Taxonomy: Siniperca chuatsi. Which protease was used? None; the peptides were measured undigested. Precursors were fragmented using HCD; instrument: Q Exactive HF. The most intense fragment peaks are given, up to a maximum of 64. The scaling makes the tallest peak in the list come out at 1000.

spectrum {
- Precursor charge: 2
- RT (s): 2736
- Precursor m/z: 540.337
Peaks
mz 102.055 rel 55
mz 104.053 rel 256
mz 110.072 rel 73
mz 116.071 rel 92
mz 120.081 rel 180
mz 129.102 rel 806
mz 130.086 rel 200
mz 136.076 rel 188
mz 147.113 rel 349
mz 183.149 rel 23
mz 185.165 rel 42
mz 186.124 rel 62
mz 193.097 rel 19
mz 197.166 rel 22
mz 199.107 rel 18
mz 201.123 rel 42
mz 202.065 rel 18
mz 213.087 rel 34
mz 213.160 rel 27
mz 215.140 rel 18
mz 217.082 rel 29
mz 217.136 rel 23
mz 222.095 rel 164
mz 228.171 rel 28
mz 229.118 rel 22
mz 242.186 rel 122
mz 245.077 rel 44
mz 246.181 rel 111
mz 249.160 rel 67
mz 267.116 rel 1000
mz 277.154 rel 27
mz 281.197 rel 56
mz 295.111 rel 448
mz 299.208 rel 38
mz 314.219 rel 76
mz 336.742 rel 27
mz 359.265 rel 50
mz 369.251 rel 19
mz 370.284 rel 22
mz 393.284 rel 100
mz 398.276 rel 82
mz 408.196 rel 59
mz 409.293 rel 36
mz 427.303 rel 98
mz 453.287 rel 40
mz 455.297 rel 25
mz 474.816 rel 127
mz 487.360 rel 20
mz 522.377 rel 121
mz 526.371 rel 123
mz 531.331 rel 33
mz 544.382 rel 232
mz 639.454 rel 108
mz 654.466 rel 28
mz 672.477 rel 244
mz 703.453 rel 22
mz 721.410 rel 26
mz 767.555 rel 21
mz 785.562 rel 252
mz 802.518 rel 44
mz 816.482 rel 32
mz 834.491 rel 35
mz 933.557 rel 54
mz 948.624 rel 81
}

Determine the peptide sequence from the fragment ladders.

Charge 2+ and m/z 540.337 put the neutral mass of the precursor at 1078.659 Da.

y ions read from the C-terminal end; the starting point is water plus a proton (19.018):
y1 147.113: +128.095 = K
y2 246.181: +99.068 = V
y3 359.265: +113.084 = L/I
y4 487.360: +128.095 = K
y5 544.382: +57.022 = G
y6 672.477: +128.095 = K
y7 785.562: +113.085 = L/I
y8 948.624: +163.062 = Y
Gap from the last y ion to MH+: 131.04 = M

b-ion ladder, read starting at the N-terminus, from a single proton (1.007):
b2 295.111: +294.104 = a mass that would fit F + M(+15.99), or M + Y
b3 408.196: +113.085 = L/I
b 721.410: +313.214 = a gap (residues unknown)
b 834.491: +113.081 = L/I
b 933.557: +99.066 = V
From the end of the b ladder to the whole peptide (MH+, less water): 128.10 = K

The peptide that matches is MYLKGKLVK, with a calculated mass of 1078.657 Da. Caveat: nothing in these steps tells L from I.

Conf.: 0.99
Fragment ions: 104.053 is imm(M), 129.102 is y1-H2O, 130.086 is y1-NH3, 136.076 is imm(Y), 147.113 is y1, 185.165 is LV-CO internal, 186.124 is KG internal, 213.160 is LV internal, 228.171 is y2-H2O, 242.186 is LK internal, 246.181 is y2, 249.160 is YL-CO internal, 267.116 is a2, 277.154 is YL internal, 295.111 is b2, 299.208 is LKG internal, 314.219 is KGK internal, 336.742 is y6++, 359.265 is y3, 393.284 is y7++, 398.276 is GKLV internal, 408.196 is b3, 427.303 is LKGK internal, 474.816 is y8++, 487.360 is y4, 531.331 is prec-H2O++, 544.382 is y5, 672.477 is y6, 721.410 is b6, 785.562 is y7, 816.482 is b7-H2O, 834.491 is b7, 933.557 is b8, 948.624 is y8